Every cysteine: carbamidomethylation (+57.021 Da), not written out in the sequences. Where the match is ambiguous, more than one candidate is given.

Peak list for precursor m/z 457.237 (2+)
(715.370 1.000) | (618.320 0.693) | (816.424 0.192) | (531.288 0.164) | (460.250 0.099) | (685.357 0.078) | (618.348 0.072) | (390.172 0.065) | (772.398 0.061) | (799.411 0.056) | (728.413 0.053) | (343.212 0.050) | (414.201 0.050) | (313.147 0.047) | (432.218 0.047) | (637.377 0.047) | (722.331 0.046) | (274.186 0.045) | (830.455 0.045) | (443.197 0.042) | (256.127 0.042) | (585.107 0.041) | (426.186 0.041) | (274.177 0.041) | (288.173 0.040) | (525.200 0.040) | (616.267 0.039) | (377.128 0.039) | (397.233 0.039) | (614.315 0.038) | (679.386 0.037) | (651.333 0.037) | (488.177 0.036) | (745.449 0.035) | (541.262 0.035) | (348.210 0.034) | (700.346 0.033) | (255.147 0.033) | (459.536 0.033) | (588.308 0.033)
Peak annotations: {"y2 +VR": 274.186, "y4 +GE": 460.250, "y5 +A": 531.288, "y6 +S": 618.320, "y7 +P": 715.370, "y8 +T": 816.424, "internal PSA": 256.127, "internal PSAGEV": 541.262}
Potential peptides:
  PTPSAGEVR (0.99)
PTMs: none
Monoisotopic mass: 912.4665 Da
Matched intensity: 61%
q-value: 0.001
Protein match: Starvation-sensing protein RspB (rspB, P38105)
Location: 20-28
Organism: Escherichia coli
Neutral mass: 912.459 Da

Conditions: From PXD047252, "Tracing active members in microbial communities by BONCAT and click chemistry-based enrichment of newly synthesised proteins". The study covers Saccharomyces cerevisiae and Escherichia coli str. K-12 substr. W3110. The sample: extract: newly synthesised protein eluate (amino acid-blocked streptavidin beads). The protease here was trypsin. Spectra from Bruker Daltonics timsTOF series.